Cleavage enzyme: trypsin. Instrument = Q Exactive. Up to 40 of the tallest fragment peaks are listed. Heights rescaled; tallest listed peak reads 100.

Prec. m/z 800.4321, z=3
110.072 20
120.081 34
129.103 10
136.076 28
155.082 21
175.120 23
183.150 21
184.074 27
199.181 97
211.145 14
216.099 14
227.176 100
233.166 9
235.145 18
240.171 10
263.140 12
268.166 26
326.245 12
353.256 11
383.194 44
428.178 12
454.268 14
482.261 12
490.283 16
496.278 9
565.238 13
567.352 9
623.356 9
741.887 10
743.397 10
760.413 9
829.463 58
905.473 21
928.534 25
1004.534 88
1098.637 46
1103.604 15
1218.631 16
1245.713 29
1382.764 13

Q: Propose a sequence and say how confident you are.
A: LLVYTPSNEHFGIVPLEAMLR
ID confidence: 99%

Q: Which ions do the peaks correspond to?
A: {"b2": 227.176, "a2": 199.181, "y7": 829.463, "y10": 1098.637, "imm. F": 120.081, "y11": 1245.713, "imm. Y": 136.076, "y8": 928.534, "y1": 175.120, "internal PL-28": 183.150, "y16^2": 905.473, "imm. H": 110.072, "internal VY-28": 235.145, "y4": 490.283, "internal PL": 211.145, "internal PSNEH": 565.238, "y12": 1382.764, "internal PSNE": 428.178, "b3": 326.245, "internal VY": 263.140, "y11^2": 623.356}

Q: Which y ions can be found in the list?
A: y1, y4, y7, y8, y10, y11, y12 and y16.

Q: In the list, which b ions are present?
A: b2 and b3.

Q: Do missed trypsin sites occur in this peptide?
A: No, none.

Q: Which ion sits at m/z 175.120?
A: m/z: 175.120 | Ion: y1 | Description: the last residue (R), charge 1+